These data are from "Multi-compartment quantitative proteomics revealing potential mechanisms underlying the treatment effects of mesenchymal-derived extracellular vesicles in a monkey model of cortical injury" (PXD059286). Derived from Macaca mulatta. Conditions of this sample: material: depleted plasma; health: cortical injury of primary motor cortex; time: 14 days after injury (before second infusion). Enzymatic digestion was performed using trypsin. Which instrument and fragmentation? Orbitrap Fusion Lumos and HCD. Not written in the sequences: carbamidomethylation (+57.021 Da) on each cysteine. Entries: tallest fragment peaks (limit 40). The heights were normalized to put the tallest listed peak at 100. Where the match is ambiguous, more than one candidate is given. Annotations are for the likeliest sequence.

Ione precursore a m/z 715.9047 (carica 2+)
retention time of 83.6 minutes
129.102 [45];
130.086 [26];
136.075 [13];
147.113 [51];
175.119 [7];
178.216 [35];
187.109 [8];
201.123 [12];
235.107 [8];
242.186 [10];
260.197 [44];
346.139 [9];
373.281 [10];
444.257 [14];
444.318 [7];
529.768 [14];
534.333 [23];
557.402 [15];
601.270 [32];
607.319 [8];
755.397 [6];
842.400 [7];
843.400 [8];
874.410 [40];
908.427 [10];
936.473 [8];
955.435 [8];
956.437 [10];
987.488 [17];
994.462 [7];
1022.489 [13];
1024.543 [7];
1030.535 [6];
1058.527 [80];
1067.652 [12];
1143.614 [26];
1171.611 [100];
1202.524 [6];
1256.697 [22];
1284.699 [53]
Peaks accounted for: 129.10 (y_1-H2O); 130.09 (y_1-NH3); 147.11 (y_1); 235.11 (b_2); 242.19 (y_2-H2O); 260.20 (y_2); 346.14 (b_3-H2O); 373.28 (y_3); 444.32 (y_4); 529.77 (b_10^2); 534.33 (y_10^2); 557.40 (y_5); 874.41 (b_8); 987.49 (b_9); 1030.54 (a_10); 1058.53 (b_10); 1067.65 (y_10); 1143.61 (a_11); 1171.61 (b_11); 1256.70 (a_12); 1284.70 (b_12)
Best match: FSEPARADIALLK
ID confidence: 0.99
Next best: none
Modifications: none
Chemical formula: C65H107N17O19
Mass error: +1.3 ppm
Share of listed intensity explained: 74%
Backbone bonds with an ion: 7 of 12
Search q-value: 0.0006
From protein: Plasminogen (PLG, P12545)
Organism: Macaca mulatta
Peptide ends: one end was not made by the enzyme